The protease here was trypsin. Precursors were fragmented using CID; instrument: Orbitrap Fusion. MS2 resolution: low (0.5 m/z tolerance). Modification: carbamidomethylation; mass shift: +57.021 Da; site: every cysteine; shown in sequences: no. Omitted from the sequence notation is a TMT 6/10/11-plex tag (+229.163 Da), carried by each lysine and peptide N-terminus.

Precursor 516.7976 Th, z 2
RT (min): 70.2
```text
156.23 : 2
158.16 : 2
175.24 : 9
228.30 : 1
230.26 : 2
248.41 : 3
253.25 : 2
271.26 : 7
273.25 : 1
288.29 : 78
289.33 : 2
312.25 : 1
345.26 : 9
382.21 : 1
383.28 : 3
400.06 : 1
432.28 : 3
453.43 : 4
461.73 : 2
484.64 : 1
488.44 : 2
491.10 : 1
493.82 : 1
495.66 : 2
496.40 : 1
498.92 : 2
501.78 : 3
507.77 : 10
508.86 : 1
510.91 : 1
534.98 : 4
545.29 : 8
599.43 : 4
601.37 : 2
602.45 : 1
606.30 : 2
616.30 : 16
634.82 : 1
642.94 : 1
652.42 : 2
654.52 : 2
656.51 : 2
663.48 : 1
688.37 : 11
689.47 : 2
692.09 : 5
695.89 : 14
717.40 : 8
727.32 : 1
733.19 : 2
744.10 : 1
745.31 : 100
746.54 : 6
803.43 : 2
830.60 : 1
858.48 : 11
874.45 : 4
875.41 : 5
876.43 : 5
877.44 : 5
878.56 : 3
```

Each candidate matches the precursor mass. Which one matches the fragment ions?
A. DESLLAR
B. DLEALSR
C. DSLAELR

Candidate C. Per candidate, the matched b and y ions number 4 for A, 5 for B and 11 for C.

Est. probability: 98%
Peak identities:
158.16	y1-NH3
175.24	y1
271.26	y2-NH3
288.29	y2
345.26	b1
432.28	b2
507.77	p-H2O++
545.29	b3
601.37	y5
616.30	b4
688.37	y6
689.47	y6 M+1
717.40	a5
745.31	b5
858.48	b6